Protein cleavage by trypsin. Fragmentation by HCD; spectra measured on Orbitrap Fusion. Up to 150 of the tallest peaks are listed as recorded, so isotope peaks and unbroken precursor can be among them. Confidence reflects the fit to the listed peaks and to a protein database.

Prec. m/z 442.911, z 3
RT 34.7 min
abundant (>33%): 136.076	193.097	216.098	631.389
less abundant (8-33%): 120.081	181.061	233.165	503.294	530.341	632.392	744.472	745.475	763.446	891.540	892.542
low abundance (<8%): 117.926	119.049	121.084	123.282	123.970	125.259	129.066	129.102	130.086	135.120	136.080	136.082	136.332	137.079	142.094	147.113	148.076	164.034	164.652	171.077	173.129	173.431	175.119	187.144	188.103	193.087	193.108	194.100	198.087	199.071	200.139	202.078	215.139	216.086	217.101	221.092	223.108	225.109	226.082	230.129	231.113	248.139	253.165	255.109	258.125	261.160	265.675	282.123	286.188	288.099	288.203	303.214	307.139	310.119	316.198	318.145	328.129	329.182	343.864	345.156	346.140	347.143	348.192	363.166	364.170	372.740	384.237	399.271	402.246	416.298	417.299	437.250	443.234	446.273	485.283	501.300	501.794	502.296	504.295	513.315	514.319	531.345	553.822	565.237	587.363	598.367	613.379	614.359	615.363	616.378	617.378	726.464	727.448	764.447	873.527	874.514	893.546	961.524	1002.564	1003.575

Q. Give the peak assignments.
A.
  120.081 Imm-F
  121.084 Imm-F isotope
  129.102 y1-H2O
  130.086 y1-NH3
  136.076 Imm-Y
  147.113 y1
  187.144 int(LT-CO)
  188.103 int(SQ-CO)
  193.097 a2
  194.100 a2 isotope
  198.087 int(SQ-H2O)
  200.139 y3-NH3^2
  215.139 int(LT)
  216.098 int(SQ)
  217.101 int(SQ) isotope
  221.092 b2
  233.165 int(FL-CO)
  261.160 int(FL)
  265.675 y4^2
  286.188 y2-NH3
  303.214 y2
  316.198 y5^2
  329.182 int(LTN)
  345.156 int(SQF-H2O)
  363.166 int(SQF)
  364.170 int(SQF) isotope
  372.740 y6^2
  384.237 int(NLR)
  399.271 y3-NH3
  416.298 y3
  417.299 y3 isotope
  446.273 y7^2
  485.283 int(TNLR)
  501.300 y8-H2O^2
  501.794 y8-NH3^2
  502.296 y8-NH3^2 isotope
  513.315 y4-NH3
  514.319 y4-NH3 isotope
  530.341 y4
  531.345 y4 isotope
  553.822 y9^2
  565.237 b5-H2O
  613.379 y5-H2O
  614.359 y5-NH3
  615.363 y5-NH3 isotope
  631.389 y5
  632.392 y5 isotope
  726.464 y6-H2O
  727.448 y6-NH3
  744.472 y6
  745.475 y6 isotope
  873.527 y7-H2O
  874.514 y7-NH3
  891.540 y7
  892.542 y7 isotope
  893.546 y7 2nd isotope
  1002.564 y8-NH3
  1003.575 y8-NH3 isotope

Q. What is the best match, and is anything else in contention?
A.
1. GYSQFLTNLRK, 99%